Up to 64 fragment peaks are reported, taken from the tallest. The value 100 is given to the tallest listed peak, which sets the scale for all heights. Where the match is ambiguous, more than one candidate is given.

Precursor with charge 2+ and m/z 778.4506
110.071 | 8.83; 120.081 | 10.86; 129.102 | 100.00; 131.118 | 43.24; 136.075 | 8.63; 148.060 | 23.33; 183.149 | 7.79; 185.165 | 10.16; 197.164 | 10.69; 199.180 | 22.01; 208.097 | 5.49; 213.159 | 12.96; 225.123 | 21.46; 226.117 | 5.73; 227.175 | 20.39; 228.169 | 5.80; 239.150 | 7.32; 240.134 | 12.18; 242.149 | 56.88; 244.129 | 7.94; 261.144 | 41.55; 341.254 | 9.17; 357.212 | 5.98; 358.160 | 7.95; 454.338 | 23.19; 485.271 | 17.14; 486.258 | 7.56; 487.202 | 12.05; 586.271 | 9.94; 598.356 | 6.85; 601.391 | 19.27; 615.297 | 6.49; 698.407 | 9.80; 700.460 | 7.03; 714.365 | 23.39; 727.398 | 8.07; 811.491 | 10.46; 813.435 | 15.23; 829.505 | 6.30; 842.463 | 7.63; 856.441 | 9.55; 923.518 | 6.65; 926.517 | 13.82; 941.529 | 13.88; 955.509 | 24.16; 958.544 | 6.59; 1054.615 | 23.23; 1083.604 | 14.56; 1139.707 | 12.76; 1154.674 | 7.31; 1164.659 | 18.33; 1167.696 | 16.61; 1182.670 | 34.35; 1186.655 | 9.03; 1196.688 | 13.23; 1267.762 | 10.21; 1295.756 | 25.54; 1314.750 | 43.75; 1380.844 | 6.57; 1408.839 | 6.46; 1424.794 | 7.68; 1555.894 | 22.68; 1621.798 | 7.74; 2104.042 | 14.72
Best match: LQKDLEEVKVLLE (almost certain, 99%)
Modified residues: none
Molecular formula: C70H122N16O23
Intensity explained: 59%
Bonds covered: 11 of 12
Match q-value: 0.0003
Protein: Calcyclin-binding protein (CACYBP, Q9HB71)
Protein's organism: Homo sapiens
Assigned peaks:
| m/z | ion |
|---|---|
| 148.060 | y1 |
| 261.144 | y2 |
| 601.391 | y5 |
| 700.460 | y6 |
| 829.505 | y7 |
| 958.544 | y8 |
| 1186.655 | y10 |
| 1314.750 | y11 |
| 242.149 | b2 |
| 485.271 | b4 |
| 598.356 | b5 |
| 727.398 | b6 |
| 856.441 | b7 |
| 955.509 | b8 |
| 1083.604 | b9 |
| 1182.670 | b10 |
| 1295.756 | b11 |
| 1408.839 | b12 |
| 811.491 | y7-H2O |
| 1424.794 | y12-H2O |
| 225.123 | b2-NH3 |
| 1164.659 | b10-H2O |
| 1154.674 | a10 |
| 1267.762 | a11 |
| 1380.844 | a12 |
| 1555.894 | parent |
| 185.165 | internal VL-CO |
| 199.180 | internal LL-CO |
| 213.159 | internal VL |
| 227.175 | internal LL |
| 228.169 | internal VK |
| 244.129 | internal KD |
| 341.254 | internal KVL |
| 357.212 | internal KDL |
| 358.160 | internal DLE |
| 454.338 | internal KVLL |
| 486.258 | internal KDLE |
| 487.202 | internal DLEE |

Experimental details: The sample derives from Homo sapiens. Protein cleavage by Glu-C. Spectra were acquired on Q Exactive. Note that fragments of known charge are reported as if singly charged.